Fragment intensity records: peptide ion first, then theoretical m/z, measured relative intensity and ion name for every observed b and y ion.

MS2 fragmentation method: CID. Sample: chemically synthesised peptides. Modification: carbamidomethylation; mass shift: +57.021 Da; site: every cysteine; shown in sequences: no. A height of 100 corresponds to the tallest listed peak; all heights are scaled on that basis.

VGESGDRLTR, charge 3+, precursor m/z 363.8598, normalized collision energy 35
495.752=100 = y9^2+
402.720=25 = y7^2+
157.097=7 = b2
273.180=5 = y4^2+
286.140=2 = b3
351.164=2 = b7^2+
373.172=1 = b4
545.220=1 = b6
545.352=1 = y4
175.119=1 = y1
389.251=1 = y3
430.193=1 = b5
276.167=1 = y2
195.129=1 = y3^2+
330.693=1 = y5^2+
701.321=1 = b7
660.379=1 = y5
717.400=1 = y6
804.432=1 = y7

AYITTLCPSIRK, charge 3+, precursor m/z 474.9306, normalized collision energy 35
594.842=100 = y10^2+
538.300=50 = y9^2+
235.108=26 = b2
348.192=9 = b3
437.252=8 = y7^2+
487.776=8 = y8^2+
676.374=5 = y11^2+
303.214=3 = y2
449.239=3 = b4
380.710=3 = y6^2+
600.383=2 = y5
550.287=2 = b5
638.840=2 = b11^2+
663.371=1 = b6
416.298=1 = y3
147.113=1 = y1
760.413=1 = y6
503.330=1 = y4
300.695=1 = y5^2+
252.169=1 = y4^2+
974.545=1 = y8
823.402=1 = b7
873.497=1 = y7
152.111=1 = y2^2+

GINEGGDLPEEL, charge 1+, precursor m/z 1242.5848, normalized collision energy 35
756.352=100 = b8
1111.490=65 = b11
487.240=55 = y4
600.324=33 = y5
1072.479=24 = y10
982.448=19 = b10
829.394=13 = y8
643.268=10 = b7
958.436=8 = y9
772.372=4 = y7
853.405=3 = b9
715.351=2 = y6
414.198=2 = b4
528.241=1 = b6
471.220=1 = b5
390.187=1 = y3
1185.563=1 = y11

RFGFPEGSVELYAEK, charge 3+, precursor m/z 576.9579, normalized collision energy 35
752.383=100 = y6
610.309=75 = b11^2+
489.246=63 = b9^2+
553.767=49 = b10^2+
510.256=49 = y4
691.841=34 = b12^2+
623.340=26 = y5
508.267=25 = b4
734.362=24 = b6
426.229=18 = y7^2+
791.383=18 = b7
791.880=18 = b14^2+
439.711=17 = b8^2+
347.193=14 = y3
851.451=13 = y7
498.256=13 = y9^2+
878.416=13 = b8
469.745=12 = y8^2+
727.359=12 = b13^2+
611.304=11 = y11^2+
367.685=10 = b6^2+
276.155=8 = y2
977.484=8 = b9
303.163=7 = b5^2+
995.504=6 = y9
396.195=5 = b7^2+
938.483=3 = y8
1106.526=3 = b10
562.777=2 = y10^2+
713.348=2 = y13^2+
1124.547=2 = y10
605.319=1 = b5
684.838=1 = y12^2+
254.637=1 = b4^2+
312.174=1 = y5^2+
361.198=1 = b3
1219.611=1 = b11
304.177=1 = b2
174.100=1 = y3^2+
786.883=1 = y14^2+

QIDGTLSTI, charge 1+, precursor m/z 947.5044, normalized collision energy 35
816.410=100 = b8
628.330=70 = b6
715.362=52 = b7
515.246=33 = b5
706.362=30 = y7
591.335=10 = y6
433.266=7 = y4
534.313=6 = y5
357.177=2 = b3
414.198=2 = b4
819.446=1 = y8
320.182=1 = y3

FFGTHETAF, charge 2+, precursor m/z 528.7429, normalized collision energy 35
446.203=100 = b8^2+
891.400=85 = b8
762.342=65 = y7
166.086=53 = y1
237.123=21 = y2
295.144=20 = b2
455.209=19 = y8^2+
820.362=18 = b7
909.410=6 = y8
467.214=6 = y4
719.315=5 = b6
453.213=4 = b4
604.273=4 = y5
590.272=4 = b5
410.685=4 = b7^2+
705.320=3 = y6
352.166=3 = b3
360.161=2 = b6^2+
338.171=2 = y3
353.164=1 = y6^2+